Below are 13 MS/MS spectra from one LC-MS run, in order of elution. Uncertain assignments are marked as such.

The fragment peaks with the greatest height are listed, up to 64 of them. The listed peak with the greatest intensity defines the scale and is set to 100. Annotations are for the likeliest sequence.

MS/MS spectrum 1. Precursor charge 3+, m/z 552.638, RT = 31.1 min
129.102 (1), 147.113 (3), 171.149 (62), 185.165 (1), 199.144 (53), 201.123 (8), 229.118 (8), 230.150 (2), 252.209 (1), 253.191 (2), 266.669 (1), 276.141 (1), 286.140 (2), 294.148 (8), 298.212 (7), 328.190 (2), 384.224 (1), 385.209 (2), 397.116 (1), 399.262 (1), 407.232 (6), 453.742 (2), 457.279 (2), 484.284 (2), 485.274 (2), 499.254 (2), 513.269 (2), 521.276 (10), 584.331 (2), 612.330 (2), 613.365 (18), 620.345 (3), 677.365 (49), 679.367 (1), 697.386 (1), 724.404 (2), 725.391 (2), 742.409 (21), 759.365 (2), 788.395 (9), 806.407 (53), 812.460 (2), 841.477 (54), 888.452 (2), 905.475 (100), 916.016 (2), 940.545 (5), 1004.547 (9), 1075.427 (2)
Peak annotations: no ion series assigned
Call: no peptide assigned
A peptide near this m/z would explain some peaks: VVVEGVNIM[Oxidation]K (2+, m/z 552.31): 147.11 (y1+), 199.14 (b2+), 294.15 (y2+), 298.21 (b3+), 407.23 (y3+), 521.28 (y4+), 620.35 (y5+), 677.37 (y6+), 697.39 (b7+), 806.41 (y7+), 905.48 (y8+), 1004.55 (y9+)

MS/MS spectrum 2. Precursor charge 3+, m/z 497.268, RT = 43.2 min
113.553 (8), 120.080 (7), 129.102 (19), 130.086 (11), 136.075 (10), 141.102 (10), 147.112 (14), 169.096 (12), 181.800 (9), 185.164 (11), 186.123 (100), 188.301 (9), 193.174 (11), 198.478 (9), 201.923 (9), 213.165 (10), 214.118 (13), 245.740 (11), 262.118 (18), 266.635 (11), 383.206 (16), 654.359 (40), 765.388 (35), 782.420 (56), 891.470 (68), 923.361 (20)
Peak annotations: no ion series assigned
Call: not identified

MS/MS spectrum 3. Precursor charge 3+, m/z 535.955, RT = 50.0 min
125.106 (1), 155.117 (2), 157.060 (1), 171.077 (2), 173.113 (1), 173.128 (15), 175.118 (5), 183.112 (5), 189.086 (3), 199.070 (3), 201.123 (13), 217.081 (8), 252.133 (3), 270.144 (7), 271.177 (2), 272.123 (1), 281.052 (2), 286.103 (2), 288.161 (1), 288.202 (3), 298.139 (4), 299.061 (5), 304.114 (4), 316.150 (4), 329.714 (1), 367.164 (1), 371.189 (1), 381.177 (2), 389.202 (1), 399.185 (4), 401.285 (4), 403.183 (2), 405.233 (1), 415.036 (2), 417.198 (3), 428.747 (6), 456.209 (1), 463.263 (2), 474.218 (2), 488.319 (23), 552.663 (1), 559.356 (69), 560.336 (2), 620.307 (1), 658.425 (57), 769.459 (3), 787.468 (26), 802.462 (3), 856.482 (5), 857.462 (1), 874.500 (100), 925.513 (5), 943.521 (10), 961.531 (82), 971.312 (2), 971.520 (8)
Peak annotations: no ion series assigned
Call: unidentified

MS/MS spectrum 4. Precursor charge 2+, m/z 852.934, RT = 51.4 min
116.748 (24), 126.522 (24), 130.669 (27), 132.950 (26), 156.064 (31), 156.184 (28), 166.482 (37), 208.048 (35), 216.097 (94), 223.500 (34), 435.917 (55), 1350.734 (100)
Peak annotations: 216.10 (b2+ +TN)
Call: TNKM[Oxidation]NEVEQQLNLK
P(correct): 0.40
Runners-up: n/a

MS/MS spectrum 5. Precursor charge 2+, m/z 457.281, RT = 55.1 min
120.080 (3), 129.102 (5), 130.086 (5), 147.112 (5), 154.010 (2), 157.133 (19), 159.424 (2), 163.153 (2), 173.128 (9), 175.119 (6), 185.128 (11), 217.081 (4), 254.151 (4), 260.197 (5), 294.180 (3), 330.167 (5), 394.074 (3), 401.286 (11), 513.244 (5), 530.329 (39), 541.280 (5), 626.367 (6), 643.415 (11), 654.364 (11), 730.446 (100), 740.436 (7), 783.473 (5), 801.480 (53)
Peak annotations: no ion series assigned
Call: not identified

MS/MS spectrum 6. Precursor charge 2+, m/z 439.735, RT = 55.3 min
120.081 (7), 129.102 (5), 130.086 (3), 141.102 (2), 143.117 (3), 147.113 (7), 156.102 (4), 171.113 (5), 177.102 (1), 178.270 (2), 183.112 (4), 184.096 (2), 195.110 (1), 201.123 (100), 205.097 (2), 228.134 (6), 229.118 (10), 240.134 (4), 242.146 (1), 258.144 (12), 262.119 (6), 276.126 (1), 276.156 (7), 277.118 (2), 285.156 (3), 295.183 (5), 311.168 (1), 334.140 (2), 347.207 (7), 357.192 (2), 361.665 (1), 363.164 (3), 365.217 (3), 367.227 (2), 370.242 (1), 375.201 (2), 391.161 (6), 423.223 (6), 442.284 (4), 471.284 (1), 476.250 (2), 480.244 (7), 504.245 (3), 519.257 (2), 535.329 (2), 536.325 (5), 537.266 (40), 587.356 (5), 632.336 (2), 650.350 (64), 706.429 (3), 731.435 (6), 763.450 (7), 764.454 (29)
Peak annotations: 147.11 (y1+ +K), 276.16 (y2+ +E), 423.22 (y3+ +F), 480.24 (y4+ +G), 537.27 (y5+ +G), 650.35 (y6+ +L), 229.12 (b2+ +DI), 129.10 (y1-H2O+), 130.09 (y1-NH3+), 258.14 (y2-H2O+), 519.26 (y5-H2O+), 632.34 (y6-H2O+), 201.12 (a2+), 143.12 (internal-LG-CO), 171.11 (internal-LG), 177.10 (internal-GF-CO), 205.10 (internal-GF), 228.13 (internal-LGG), 262.12 (internal-GGF), 277.12 (internal-FE), 334.14 (internal-GFE), 375.20 (internal-LGGF), 391.16 (internal-GGFE), 120.08 (imm(F))
Call: DILGGFEK
P(correct): 0.95
Runners-up: n/a
Calculated mass: 877.4545 Da
Intensity explained: 73%

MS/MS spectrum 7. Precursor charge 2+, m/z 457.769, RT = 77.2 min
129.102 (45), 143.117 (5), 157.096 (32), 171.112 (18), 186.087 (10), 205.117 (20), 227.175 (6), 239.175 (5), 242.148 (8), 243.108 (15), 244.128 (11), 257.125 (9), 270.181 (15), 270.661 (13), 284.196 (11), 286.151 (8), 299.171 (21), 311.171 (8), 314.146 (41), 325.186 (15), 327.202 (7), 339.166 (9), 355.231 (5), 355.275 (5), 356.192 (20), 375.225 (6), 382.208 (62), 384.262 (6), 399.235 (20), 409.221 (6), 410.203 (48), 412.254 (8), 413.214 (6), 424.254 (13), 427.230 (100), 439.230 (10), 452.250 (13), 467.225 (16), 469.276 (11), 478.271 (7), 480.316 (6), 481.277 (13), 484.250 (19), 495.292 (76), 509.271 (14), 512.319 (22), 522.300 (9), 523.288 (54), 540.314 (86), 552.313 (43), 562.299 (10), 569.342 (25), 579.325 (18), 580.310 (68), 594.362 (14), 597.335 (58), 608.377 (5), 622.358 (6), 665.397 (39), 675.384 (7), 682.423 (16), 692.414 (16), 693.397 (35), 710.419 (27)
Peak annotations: no ion series assigned
Call: unassigned

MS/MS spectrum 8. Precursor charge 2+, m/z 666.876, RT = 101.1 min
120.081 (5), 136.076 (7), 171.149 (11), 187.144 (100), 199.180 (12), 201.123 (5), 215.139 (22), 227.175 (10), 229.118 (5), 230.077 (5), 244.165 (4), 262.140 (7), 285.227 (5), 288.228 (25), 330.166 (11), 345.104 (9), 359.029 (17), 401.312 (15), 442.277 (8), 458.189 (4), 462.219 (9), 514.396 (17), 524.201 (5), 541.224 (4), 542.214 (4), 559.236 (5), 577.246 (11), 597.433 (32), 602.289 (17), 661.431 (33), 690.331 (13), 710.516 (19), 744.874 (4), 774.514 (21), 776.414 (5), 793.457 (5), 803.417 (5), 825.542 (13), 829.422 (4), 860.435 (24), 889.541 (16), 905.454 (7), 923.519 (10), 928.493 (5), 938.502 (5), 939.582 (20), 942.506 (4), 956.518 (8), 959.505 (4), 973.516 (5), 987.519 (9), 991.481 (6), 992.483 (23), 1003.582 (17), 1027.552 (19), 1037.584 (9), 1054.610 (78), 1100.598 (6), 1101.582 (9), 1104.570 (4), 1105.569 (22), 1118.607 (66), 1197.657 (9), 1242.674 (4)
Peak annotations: no ion series assigned
Call: unknown

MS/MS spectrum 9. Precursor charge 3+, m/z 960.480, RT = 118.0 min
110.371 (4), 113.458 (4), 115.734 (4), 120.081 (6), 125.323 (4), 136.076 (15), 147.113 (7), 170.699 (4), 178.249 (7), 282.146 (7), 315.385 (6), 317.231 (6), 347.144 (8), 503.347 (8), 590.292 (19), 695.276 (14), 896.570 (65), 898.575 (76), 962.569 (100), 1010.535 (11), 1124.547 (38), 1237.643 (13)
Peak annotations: no ion series assigned
Call: unknown

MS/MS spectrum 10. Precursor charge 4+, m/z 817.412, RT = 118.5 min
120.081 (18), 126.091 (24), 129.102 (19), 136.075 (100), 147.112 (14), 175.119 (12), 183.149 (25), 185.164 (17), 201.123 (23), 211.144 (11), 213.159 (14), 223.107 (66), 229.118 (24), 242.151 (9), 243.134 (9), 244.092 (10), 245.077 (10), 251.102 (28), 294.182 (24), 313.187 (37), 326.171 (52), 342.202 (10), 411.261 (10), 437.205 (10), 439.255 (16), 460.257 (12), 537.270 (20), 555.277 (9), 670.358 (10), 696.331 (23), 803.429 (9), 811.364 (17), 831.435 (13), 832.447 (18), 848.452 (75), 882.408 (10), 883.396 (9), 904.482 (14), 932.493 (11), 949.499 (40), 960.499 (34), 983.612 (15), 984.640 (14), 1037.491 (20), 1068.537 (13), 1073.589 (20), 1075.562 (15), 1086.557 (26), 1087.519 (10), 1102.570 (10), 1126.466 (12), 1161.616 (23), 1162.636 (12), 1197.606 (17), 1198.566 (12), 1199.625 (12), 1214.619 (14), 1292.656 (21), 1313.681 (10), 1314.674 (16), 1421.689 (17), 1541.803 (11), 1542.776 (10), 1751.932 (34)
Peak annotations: no ion series assigned
Call: no peptide assigned

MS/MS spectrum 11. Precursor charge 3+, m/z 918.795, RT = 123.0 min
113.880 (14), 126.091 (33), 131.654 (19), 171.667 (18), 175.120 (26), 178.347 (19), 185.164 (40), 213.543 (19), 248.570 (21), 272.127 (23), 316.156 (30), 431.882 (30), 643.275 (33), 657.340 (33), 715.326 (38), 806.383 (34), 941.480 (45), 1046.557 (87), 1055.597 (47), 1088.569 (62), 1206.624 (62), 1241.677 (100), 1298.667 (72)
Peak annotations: no ion series assigned
Call: unidentified

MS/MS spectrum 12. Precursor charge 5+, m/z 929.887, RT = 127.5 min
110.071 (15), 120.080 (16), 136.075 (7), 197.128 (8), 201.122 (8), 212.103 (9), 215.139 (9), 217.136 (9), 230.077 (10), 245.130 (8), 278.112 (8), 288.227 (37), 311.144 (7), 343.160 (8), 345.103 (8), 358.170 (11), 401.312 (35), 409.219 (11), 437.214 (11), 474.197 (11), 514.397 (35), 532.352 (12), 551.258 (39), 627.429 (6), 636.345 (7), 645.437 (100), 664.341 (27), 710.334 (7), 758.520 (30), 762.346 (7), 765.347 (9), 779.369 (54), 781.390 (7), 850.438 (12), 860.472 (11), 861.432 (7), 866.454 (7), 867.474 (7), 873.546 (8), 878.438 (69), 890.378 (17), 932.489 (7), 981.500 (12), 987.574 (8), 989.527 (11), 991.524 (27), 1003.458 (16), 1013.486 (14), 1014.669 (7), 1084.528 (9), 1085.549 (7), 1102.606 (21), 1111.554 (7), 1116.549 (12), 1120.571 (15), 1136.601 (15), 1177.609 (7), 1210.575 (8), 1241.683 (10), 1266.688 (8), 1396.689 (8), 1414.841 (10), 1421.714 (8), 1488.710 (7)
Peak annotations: no ion series assigned
Call: unidentified

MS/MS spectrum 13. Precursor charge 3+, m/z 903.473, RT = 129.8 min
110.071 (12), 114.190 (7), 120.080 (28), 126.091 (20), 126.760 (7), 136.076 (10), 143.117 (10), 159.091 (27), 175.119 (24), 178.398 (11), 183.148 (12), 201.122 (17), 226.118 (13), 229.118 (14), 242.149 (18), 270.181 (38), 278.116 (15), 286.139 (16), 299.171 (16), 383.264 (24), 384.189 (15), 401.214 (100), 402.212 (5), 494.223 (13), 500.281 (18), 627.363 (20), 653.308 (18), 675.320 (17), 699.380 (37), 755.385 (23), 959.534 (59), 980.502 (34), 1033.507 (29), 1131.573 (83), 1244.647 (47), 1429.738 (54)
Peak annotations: no ion series assigned
Call: none found

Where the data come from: The sample under study is from Staphylococcus aureus. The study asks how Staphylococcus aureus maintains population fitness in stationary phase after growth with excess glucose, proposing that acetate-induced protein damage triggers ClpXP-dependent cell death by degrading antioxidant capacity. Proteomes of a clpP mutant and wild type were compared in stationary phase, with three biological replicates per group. Enzyme: trypsin. The measurements were made on Orbitrap Fusion Lumos.